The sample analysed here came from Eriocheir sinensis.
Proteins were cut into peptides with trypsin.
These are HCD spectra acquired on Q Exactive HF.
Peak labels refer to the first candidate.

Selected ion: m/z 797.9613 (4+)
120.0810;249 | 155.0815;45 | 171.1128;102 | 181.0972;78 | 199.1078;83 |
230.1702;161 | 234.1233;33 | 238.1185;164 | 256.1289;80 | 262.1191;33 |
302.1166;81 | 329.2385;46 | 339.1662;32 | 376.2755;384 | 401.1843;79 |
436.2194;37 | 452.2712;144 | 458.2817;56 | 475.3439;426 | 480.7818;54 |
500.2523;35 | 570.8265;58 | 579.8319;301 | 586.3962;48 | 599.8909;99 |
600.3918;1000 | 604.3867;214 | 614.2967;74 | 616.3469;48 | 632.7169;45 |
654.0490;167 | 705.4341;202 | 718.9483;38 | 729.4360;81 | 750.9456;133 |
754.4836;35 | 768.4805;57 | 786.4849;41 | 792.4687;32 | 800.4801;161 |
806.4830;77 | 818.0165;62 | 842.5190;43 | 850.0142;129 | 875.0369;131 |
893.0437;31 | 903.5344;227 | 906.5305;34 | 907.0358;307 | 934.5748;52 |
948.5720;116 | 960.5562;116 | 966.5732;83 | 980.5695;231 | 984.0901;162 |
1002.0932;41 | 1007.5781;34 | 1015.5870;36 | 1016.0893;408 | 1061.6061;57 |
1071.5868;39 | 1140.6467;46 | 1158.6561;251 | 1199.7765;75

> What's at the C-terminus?
Lysine, written K.

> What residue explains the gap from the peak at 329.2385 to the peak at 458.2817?
The two peaks differ by 129.0432; this matches glutamate (E), residue mass 129.0426.

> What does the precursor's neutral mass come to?
Computed: 3187.816 Da. Method: (m/z − 1.00728) × 4.

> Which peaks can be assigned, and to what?
376.2755 [y(1)+], 475.3439 [y(2)+], 604.3867 [y(3)+], 705.4341 [y(4)+], 806.4830 [y(5)+], 903.5344 [y(6)+], 452.2712 [y(6)++], 960.5562 [y(7)+], 480.7818 [y(7)++], 1061.6061 [y(8)+], 1158.6561 [y(9)+], 579.8319 [y(9)++], 329.2385 [b(1)+], 458.2817 [b(2)+], 616.3469 [b(4)+], 729.4360 [b(5)+], 842.5190 [b(6)+], 1199.7765 [b(7)+], 600.3918 [b(7)++], 750.9456 [b(10)++], 800.4801 [b(11)++], 850.0142 [b(12)++], 907.0358 [b(13)++], 980.5695 [b(14)++], 1016.0893 [b(15)++], 1140.6467 [y(9)-H2O+], 570.8265 [y(9)-H2O++], 1007.5781 [b(15)-NH3++], 155.0815 [internal-PG], 171.1128 [internal-GI], 181.0972 [internal-PT-H2O], 199.1078 [internal-PT], 234.1233 [internal-NF-CO], 238.1185 [internal-PTG-H2O], 256.1289 [internal-PTG], 262.1191 [internal-NF], 302.1166 [internal-PGM[+15.9949]], 401.1843 [internal-PGM[+15.9949]V], 500.2523 [internal-PGM[+15.9949]VV], 614.2967 [internal-PGM[+15.9949]VVN], 120.0810 [imm. F], 230.1702 [tag ion]

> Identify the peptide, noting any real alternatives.
[+229.1629]-VETGILK[+229.1629]PGM[+15.9949]VVNFAPTGPTTEVK[+229.1629] (confidence 90%); else [+229.1629]-VETGILK[+229.1629]P[+15.9949]GMVVNFAPTGPTTEVK[+229.1629] (confidence 5%)
The peaks do not settle the modification site.

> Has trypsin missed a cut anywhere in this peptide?
No, none.

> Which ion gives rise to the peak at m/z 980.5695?
m/z 980.5695 is labelled b(14)++, which refers to the first 14 residues (VETGILKPGMVVNF), charge 2+.

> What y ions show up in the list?
y1, y2, y3, y4, y5, y6, y7, y8 and y9.